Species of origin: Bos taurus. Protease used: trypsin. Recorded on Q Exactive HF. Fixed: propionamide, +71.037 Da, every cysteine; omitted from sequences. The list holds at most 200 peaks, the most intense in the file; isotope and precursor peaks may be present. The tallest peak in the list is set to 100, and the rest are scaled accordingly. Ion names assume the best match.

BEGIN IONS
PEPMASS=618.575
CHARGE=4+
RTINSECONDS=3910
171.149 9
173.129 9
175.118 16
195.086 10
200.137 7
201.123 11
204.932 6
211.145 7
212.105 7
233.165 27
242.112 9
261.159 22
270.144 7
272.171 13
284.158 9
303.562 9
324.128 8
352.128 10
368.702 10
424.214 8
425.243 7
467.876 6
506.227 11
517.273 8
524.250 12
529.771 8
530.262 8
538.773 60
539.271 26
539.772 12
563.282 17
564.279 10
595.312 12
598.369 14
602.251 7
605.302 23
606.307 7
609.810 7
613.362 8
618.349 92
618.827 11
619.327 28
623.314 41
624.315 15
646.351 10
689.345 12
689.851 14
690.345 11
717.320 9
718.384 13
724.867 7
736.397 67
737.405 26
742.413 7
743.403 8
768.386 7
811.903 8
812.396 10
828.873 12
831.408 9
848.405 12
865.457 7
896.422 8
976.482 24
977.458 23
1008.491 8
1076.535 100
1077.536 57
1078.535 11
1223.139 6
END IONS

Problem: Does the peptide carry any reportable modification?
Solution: No, none.

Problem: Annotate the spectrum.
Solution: 1076.535 (y10) | 736.397 (b7) | 538.773 (y10^2) | 1077.536 (y10 isotope) | 623.314 (b6) | 539.271 (y10^2 isotope) | 737.405 (b7 isotope) | 605.302 (b6-H2O) | 563.282 (y5) | 624.315 (b6 isotope) | 689.851 (y13^2 isotope) | 718.384 (b7-H2O) | 539.772 (y10^2 2nd isotope) | 524.250 (b5) | 848.405 (y8-NH3) | 689.345 (y13^2) | 595.312 (y11^2) | 1078.535 (y10 2nd isotope) | 506.227 (b5-H2O) | 201.123 (VT internal) | 368.702 (b7^2) | 195.086 (b2) | 173.129 (VT-CO internal) | 530.262 (y10-NH3^2) | 424.214 (y8-H2O^2) | 811.903 (y16^2) | 324.128 (b3) | 529.771 (y10-H2O^2) | 425.243 (b8^2) | 768.386 (y15^2) | 724.867 (y14^2) | 212.105 (b4^2) | 606.307 (b6-H2O isotope) | 865.457 (y8) | 211.145 (IP internal)

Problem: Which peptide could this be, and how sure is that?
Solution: GHEVTVLISSASTIPNSSKPSTMK, 0.99

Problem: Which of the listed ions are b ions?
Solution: b2, b3, b4, b5, b6, b7 and b8.

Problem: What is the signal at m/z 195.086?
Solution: It is b2 at m/z 195.086: the first 2 residues (GH), charge 1+.